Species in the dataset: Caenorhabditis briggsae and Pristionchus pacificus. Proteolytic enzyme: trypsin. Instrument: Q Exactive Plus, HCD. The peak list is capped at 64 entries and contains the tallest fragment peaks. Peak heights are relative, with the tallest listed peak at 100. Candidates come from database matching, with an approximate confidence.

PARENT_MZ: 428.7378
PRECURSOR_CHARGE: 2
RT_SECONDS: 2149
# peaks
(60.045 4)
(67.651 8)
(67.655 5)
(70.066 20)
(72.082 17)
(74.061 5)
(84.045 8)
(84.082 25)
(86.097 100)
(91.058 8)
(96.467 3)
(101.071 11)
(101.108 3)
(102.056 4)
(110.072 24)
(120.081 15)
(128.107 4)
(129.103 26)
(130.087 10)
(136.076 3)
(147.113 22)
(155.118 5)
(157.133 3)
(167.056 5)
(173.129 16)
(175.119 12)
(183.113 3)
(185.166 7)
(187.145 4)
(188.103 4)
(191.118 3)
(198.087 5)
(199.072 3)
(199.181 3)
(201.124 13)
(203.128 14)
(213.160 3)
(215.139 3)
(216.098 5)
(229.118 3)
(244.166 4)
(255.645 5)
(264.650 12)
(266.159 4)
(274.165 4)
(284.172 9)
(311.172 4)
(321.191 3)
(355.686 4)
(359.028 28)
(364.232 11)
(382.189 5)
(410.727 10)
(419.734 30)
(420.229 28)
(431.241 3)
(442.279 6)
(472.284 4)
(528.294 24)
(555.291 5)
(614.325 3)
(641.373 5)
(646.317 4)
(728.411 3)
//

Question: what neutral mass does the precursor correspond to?
855.461 Da, found by subtracting 1.00728 from the m/z and multiplying the difference by 2.

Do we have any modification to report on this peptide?
Negative.

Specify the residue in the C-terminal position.
K, lysine.

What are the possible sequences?
QSLPFHK
Match probability: 0.99

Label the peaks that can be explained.
86.097 is imm(L/I), 419.734 is precursor-H2O^2, 420.229 is precursor-NH3^2, 129.103 is y1-H2O, 84.082 is imm(K-NH3), 110.072 is imm(H), 528.294 is y4, 147.113 is y1, 70.066 is imm(P), 173.129 is int SL-CO, 120.081 is imm(F), 201.124 is int SL, 264.650 is y4^2, 101.071 is a1, 130.087 is y1-NH3, 284.172 is y2, 84.045 is imm(Q-NH3), 641.373 is y5, 216.098 is b2, 382.189 is int PFH, 198.087 is b2-H2O, 555.291 is b5-H2O, 266.159 is y2-H2O, 60.045 is imm(S), 311.172 is b3-H2O, 355.686 is b6^2, 188.103 is a2, 431.241 is y3, 199.072 is b2-NH3, 321.191 is y5^2, 101.108 is imm(K), 183.113 is int SL-H2O, 728.411 is y6

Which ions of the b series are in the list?
b2 and b6.

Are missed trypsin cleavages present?
Missed cleavages: none.

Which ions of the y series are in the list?
y1, y2, y3, y4, y5 and y6.

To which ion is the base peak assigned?
The ion imm(L/I) accounts for m/z 86.097: the immonium ion of leucine or isoleucine.